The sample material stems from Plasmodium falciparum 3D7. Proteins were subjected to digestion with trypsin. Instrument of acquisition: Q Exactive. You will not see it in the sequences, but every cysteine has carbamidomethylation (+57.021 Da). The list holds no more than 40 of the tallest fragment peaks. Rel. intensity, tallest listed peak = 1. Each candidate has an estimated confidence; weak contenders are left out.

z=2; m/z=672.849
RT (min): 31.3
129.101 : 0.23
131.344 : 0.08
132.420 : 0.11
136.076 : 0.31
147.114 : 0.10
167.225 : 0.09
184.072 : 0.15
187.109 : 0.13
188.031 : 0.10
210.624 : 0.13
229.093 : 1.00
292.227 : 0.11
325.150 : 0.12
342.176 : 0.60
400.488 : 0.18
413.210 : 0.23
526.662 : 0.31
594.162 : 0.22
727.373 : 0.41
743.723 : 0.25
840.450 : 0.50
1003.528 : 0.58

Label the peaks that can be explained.
- 147.114: y1+
- 413.210: y3+
- 727.373: y6+
- 840.450: y7+
- 1003.528: y8+
- 229.093: b2+
- 342.176: b3+
- 129.101: y1-H2O+
- 325.150: b3-NH3+
- 136.076: Y immonium

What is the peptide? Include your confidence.
NNLYISNLHEK - confident

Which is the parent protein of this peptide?
F-box domain-containing protein (PF3D7_0619700, C6KT37), residues 33 to 43.

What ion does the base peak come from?
m/z 229.093 is labelled b2+, which refers to the first 2 residues (NN), charge 1+.

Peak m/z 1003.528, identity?
Ion: y8+. m/z: 1003.528. Corresponds to the last 8 residues (YISNLHEK), charge 1+.